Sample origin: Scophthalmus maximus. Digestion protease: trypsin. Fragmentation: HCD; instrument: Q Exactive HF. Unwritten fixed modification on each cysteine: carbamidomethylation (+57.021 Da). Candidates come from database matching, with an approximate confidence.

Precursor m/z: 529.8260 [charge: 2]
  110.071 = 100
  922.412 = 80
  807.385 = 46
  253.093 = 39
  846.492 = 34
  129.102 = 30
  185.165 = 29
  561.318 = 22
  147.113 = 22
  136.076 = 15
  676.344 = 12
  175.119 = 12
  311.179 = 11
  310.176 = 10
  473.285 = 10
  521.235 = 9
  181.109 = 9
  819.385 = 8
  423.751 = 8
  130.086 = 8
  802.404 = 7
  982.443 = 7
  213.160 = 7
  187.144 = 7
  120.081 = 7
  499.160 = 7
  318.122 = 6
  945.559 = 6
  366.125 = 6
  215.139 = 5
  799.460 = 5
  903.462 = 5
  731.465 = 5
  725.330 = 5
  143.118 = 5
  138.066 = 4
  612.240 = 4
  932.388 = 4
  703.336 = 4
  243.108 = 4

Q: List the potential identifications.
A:
1. LVDKETLLK, probability 99%

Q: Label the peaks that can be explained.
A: 147.113: y1; 731.465: y6; 846.492: y7; 423.751: y7++; 945.559: y8; 473.285: y8++; 213.160: b2; 799.460: b7; 129.102: y1-H2O; 130.086: y1-NH3; 310.176: b3-H2O; 185.165: a2
Looks chimeric with: HDMDLICR (2+), giving 175.119: y1; 253.093: b2; 499.160: b4; 561.318: y4; 612.240: b5; 676.344: y5; 725.330: b6; 807.385: y6; 922.412: y7